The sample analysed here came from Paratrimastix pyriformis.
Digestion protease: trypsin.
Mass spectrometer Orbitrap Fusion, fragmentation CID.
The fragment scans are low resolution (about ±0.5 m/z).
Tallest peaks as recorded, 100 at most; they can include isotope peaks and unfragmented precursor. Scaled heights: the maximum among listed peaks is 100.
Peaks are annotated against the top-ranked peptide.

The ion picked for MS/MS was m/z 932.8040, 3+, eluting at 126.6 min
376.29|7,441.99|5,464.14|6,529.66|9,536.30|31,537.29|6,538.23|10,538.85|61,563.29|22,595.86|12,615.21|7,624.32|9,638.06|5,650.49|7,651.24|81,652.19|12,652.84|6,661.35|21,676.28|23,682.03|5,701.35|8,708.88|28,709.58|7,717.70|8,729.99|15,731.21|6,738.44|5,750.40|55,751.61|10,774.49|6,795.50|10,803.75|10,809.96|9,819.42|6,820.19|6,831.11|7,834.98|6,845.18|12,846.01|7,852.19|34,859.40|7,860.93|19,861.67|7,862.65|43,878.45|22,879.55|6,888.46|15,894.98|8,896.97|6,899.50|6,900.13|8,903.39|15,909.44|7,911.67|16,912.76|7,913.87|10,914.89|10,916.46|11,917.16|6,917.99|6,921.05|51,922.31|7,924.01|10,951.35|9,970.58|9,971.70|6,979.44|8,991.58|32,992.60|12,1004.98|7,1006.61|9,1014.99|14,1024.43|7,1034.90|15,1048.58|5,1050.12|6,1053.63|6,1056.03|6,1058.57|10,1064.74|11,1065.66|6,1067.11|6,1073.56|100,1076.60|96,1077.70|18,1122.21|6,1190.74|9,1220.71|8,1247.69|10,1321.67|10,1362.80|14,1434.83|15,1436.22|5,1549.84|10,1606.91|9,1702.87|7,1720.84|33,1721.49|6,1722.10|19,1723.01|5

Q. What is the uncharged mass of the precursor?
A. In daltons, 2795.390, from (m/z − 1.00728) × 3.

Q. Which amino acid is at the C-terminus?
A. That is lysine (K).

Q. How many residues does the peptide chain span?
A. The peptide is 21 residues long.

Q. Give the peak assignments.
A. 376.29 y1, 536.30 y2, 651.24 y3, 750.40 y4, 878.45 y5, 979.44 y6, 1076.60 y7, 538.85 y7(2+), 1190.74 y8, 595.86 y8(2+), 1247.69 y9, 624.32 y9(2+), 1362.80 y10, 682.03 y10(2+), 738.44 y11(2+), 903.39 y15(2+), 464.14 b2, 563.29 b3, 676.28 b4, 862.65 b5, 991.58 b6, 1048.58 b7, 1220.71 b9, 1321.67 b10, 661.35 b10(2+), 1434.83 b11, 1549.84 b12, 1606.91 b13, 1720.84 b14, 860.93 b14(2+), 909.44 b15(2+), 1073.56 b18(2+), 1058.57 y7-18, 708.88 b11-18(2+), 1702.87 b14-18, 852.19 b14-18(2+), 1014.99 b17-18(2+), 1064.74 b18-18(2+), 1122.21 b19-18(2+), 537.29 y2 M+1, 652.19 y3 M+1, 879.55 y5 M+1, 992.60 b6 M+1, 1077.70 y7 M+1

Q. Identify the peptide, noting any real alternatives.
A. [+229.1629]-YAVLWEGGDTLDGNPTQVDC[+57.0215]K[+229.1629]
How sure: 99%